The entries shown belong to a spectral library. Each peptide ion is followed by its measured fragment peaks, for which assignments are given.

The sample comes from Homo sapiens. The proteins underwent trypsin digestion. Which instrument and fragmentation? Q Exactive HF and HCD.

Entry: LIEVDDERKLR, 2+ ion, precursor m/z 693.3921
112.088 7 immonium R-NH3
129.103 17
130.098 6
140.107 41
157.109 7 y1-H2O+
157.134 8
173.339 16
173.358 12
173.464 8
175.120 91 y1+
199.181 87 a2+
201.124 6
227.176 51 b2+
228.172 12
243.134 12 int. IE
256.167 8
286.704 11
288.204 9 y2+
303.257 6
342.217 6 y5-H2O++
351.226 94 y5++
356.220 33 b3+
369.249 7
400.226 8 y6-NH3++
408.739 91 y6++
416.299 18 y3+
459.175 7 int. EVDD
466.253 9 y7++
515.788 62 y8++
571.799 15 y9-NH3++
572.402 17 y4+
580.309 30 y9++
628.342 9 y10-NH3++
636.853 21 y10++
663.380 13
675.877 10
676.372 11
684.391 65 precursor-H2O++
684.884 100 precursor-NH3++
701.445 36 y5+
799.446 9 y6-NH3+
816.471 10 y6+
823.418 8
831.009 7
855.408 12
855.922 6
879.964 10
911.963 8
914.474 17 y7-NH3+
931.497 9 y7+
970.493 9 b8+
1011.564 6
1012.566 12
1013.546 20 y8-NH3+
1098.603 13
1099.574 14
1124.580 6
1125.544 6
1142.583 39 y9-NH3+
1159.604 12 y9+
1183.662 12
1193.653 9 b10-H2O+
1211.664 24 b10+
1229.680 12
Confidence in the match: 0.99

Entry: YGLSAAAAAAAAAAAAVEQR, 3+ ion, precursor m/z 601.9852
129.103 37
130.098 11
136.076 53 immonium Y
140.107 85
143.082 27 int. AA
143.118 24
157.134 16
169.099 16
173.129 15 int. LS-CO
175.119 37 y1+
199.180 11
201.124 14 int. LS
214.119 20 int. AAA
217.465 15
221.092 10 b2+
285.158 17 int. AAAA
286.150 12 y2-NH3+
288.204 16
298.176 14
303.179 31 y2+
303.252 29
311.170 10
356.193 16
388.698 19
424.221 30
427.230 16
432.222 34 y3+
459.738 49
495.256 35
498.266 14
501.283 21
515.319 12
530.780 11
531.290 72 y4+
569.308 20
585.308 10 y5-NH3+
619.388 11
628.406 10
630.395 27
634.329 14 b7+
655.390 13
673.365 100 y6+
705.359 22 b8+
730.400 11
744.399 92 y7+
776.390 43 b9+
777.406 10
789.422 10
790.460 14
800.498 37
815.437 70 y8+
816.451 24
818.464 13
829.441 12
835.474 32
836.488 19
847.442 35 b10+
848.435 14
886.481 37 y9+
916.589 10
918.480 36 b11+
957.512 28 y10+
989.509 19 b12+
1095.569 11
Confidence in the match: 0.99

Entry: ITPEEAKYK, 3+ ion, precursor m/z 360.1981
84.045 6 immonium E-H2O
84.082 29 immonium K-NH3
86.097 100 immonium L/I
87.045 4
100.076 4
102.092 8
110.071 4
113.071 4
116.071 4
126.092 10
128.071 4
129.103 39 y1-H2O+
130.087 10 y1-NH3+
130.098 7
136.076 7 immonium Y
140.108 16
142.123 20
147.113 15 y1+
152.107 5
156.102 13
156.139 30
158.093 6
158.155 21
168.103 42
171.113 4
173.129 17
174.113 7
174.150 5
175.120 35
186.113 16
187.145 34 a2+
199.109 16
200.140 4
201.124 4
203.140 5
215.140 16 b2+
227.103 13
272.170 4
288.821 4 y7+++
303.263 4
310.176 7 y2+
317.195 5
342.225 6
350.207 7
356.147 5 int. PEE
419.226 6
423.720 8 y7-H2O++
427.184 4 int. PEEA
432.728 52 y7++
460.298 4
483.254 4 y8++
488.807 10
489.309 11
509.312 6 y4+
519.291 10
521.294 5
532.314 9
586.282 4
590.356 9
620.342 5 y5-H2O+
638.352 14 y5+
699.460 5
749.383 4 y6-H2O+
767.395 22 y6+
Confidence in the match: 0.99

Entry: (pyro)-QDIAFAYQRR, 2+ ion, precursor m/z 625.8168
110.071 5
112.087 11 immonium R-NH3
120.081 16 immonium F
129.103 16
136.076 5 immonium Y
140.107 23
156.446 6
156.463 5
156.571 4
157.134 6 int. IA-CO
169.097 5
171.113 4
175.119 41 y1+
185.129 4 int. IA
191.118 7 int. AF-CO
199.180 4
201.123 4
219.112 6 int. AF
235.108 16 int. AY
244.166 4
263.103 16
272.171 7
303.242 8
312.155 20 a3+
314.199 4
340.150 38 b3+
347.193 5 y5++
383.192 8 a4+
411.188 48 b4+
420.728 13 y6++
433.210 4
442.254 10 y3-NH3+
456.237 12
456.745 5
512.788 100 y8++
558.256 15 b5+
585.860 10
586.110 7
604.340 7
605.315 30 y4-NH3+
611.810 4
616.812 9 precursor-H2O++
622.341 5 y4+
629.294 5 b6+
651.354 4
676.353 46 y5-NH3+
685.437 5
693.382 7 y5+
709.761 7
710.101 5
719.367 17
781.141 4
782.459 5
809.377 7
818.454 4
823.419 28 y6-NH3+
837.455 4
840.449 4 y6+
855.551 5
875.459 26
894.454 12 y7-NH3+
988.547 4
1076.512 7 b9+
1094.525 13
Confidence in the match: 0.99

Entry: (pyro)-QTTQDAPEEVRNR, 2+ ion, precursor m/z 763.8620
112.087 2 immonium R-NH3
129.102 2
136.075 2
140.106 2
175.119 14 y1+
190.955 2
190.976 2
191.079 2
191.101 3
230.112 2 int. TQ
244.091 3 int. QD
249.159 2
255.146 5
272.169 3
289.160 3 y2+
296.122 2 b3-H2O+
296.159 2
303.244 2
328.113 2
331.159 2 int. TTQ
337.188 3
345.138 4 int. TQD
356.143 3 int. PEE
419.242 4
428.234 3 y3-NH3+
441.723 3 y7-NH3++
442.191 3 b4+
450.241 10 y7++
477.246 6 y8-NH3++
477.742 2
485.758 100 y8++
485.834 2
527.299 2 y4-NH3+
543.266 3 y9++
544.341 5 y4+
548.284 12
557.220 12 b5+
628.258 4 b6+
656.347 2 y5-NH3+
657.812 3 y11++
673.364 3 y5+
720.328 2
732.368 2
732.850 2
740.370 4
741.373 7
741.856 8
742.366 9
742.849 3
746.344 3
747.331 3
754.859 10 precursor-H2O++
755.357 16 precursor-NH3++
785.394 2 y6-NH3+
839.432 2
882.446 19 y7-NH3+
899.470 5 y7+
900.451 2
911.473 2
953.483 5 y8-NH3+
954.466 3
1068.517 4 y9-NH3+
1352.586 2 b12+
1370.608 3
Confidence in the match: 0.99